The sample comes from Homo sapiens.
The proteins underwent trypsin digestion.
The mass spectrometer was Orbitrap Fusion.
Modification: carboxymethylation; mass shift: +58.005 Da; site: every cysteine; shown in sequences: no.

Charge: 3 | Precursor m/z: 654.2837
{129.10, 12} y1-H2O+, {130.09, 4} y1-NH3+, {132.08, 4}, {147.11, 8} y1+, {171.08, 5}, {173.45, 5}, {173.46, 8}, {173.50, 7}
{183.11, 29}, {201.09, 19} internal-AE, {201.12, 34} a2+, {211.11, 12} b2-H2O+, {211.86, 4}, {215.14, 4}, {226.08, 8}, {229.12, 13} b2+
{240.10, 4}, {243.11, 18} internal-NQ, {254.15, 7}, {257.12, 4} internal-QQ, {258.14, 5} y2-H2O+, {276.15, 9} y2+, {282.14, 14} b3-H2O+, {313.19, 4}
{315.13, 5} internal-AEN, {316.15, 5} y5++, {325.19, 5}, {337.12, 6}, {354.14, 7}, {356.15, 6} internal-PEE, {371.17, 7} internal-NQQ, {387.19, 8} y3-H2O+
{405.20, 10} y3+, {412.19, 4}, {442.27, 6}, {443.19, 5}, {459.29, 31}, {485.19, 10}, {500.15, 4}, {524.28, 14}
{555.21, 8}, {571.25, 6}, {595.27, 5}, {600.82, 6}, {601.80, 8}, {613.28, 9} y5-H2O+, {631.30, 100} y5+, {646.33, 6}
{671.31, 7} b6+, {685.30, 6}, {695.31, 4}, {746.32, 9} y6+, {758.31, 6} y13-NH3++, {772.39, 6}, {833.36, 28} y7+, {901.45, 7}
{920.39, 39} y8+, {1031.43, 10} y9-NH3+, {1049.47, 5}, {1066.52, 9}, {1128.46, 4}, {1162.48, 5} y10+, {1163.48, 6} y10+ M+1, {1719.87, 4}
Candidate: EVAENQQNQSSDPEEEK
Reliability: confident
Mods: none
Monoisotopic mass: 1959.8294 Da
Precursor mass error: -0.1 ppm
Share of listed intensity explained: 61%
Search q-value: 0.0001
Source protein: Band 4.1-like protein 2 (EPB41L2, O43491)
Protein positions: 29-45
Stretches of unproven order: E1-V2, A3-Q6, N8-Q9, P13-E14